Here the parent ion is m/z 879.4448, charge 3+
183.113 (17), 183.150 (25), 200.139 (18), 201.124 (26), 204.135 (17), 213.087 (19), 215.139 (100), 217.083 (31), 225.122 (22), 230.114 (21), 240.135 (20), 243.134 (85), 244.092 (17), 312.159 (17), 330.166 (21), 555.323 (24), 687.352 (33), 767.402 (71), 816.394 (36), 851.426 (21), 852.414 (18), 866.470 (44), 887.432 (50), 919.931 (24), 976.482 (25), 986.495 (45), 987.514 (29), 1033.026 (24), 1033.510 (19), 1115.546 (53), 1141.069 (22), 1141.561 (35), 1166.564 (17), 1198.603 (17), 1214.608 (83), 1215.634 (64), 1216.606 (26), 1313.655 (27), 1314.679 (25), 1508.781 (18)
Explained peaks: 687.352 [y6] | 816.394 [y7] | 887.432 [y8] | 986.495 [y9] | 1115.546 [y10] | 1214.608 [y11] | 1313.655 [y12] | 919.931 [y17++] | 976.482 [y18++] | 1033.026 [y19++] | 1141.069 [y21++] | 243.134 [b2] | 225.122 [b2-H2O] | 215.139 [a2] | 183.113 [internal-LS-H2O] | 201.124 [internal-LS] | 217.083 [internal-SE] | 244.092 [internal-EN] | 330.166 [internal-LSE] | 1141.561 [y21++ 13C]
Sequence: ELLSEILSDEGHVVEVAENAQQAR
Probability: 99%
Elemental formula: C111H182N32O42
Monoisotopic mass: 2635.3089 Da
Error: +1.4 ppm
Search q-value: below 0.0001
Precursor neutral mass: 2635.313 Da

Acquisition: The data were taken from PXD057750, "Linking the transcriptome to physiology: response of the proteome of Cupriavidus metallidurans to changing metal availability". The biological source of the sample is Cupriavidus metallidurans CH34. Sample details: medium: Tris-buffered mineral salt medium with sodium gluconate. Enzyme: trypsin. Fragmentation: HCD; instrument: Orbitrap Exploris 480.